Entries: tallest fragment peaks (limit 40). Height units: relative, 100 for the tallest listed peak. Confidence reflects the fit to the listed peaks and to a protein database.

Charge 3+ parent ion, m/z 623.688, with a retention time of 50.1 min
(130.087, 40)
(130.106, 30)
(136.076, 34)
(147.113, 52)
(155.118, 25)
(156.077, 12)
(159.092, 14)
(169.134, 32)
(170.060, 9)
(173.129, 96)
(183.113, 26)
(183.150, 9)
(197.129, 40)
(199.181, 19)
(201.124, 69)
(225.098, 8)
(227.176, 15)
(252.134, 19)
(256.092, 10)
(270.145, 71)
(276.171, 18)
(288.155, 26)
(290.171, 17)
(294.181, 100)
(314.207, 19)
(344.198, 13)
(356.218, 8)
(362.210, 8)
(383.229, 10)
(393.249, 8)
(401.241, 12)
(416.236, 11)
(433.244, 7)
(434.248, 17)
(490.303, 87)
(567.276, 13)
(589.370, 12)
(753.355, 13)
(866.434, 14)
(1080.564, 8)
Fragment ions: y1 +K (147.113), y2 +F (294.181), y3 +V (393.249), y3++ (197.129), y4 +P (490.303), y5 +V (589.370), b2 +LS (201.124), b3 +S (288.155), b4 +L (401.241), y1-NH3 (130.087), y2-H2O (276.171), b2-H2O (183.113), b3-H2O (270.145), b4-H2O (383.229), a2 (173.129), LL-CO internal (199.181), SH internal (225.098), LL internal (227.176), SLL internal (314.207), PVF internal (344.198)
Match: LSSLLLNSHTDVVPVFK (prob. 0.99)
Formula: C86H141N21O25 | Calculated monoisotopic mass: 1868.0407 Da | Protein's organism: Equus caballus | Observed mass: 1868.042 Da | Order not shown by the fragments: L1-S2, L5-V12

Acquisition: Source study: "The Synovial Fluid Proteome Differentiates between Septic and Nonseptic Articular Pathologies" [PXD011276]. Species sampled: Equus caballus. Sample details: material: synovial fluid; health: osteochondrosis; extract: ProteoMiner low-abundance protein enrichment, on-bead tryptic digest. The proteins had been digested by trypsin. Instrument of acquisition: Q Exactive.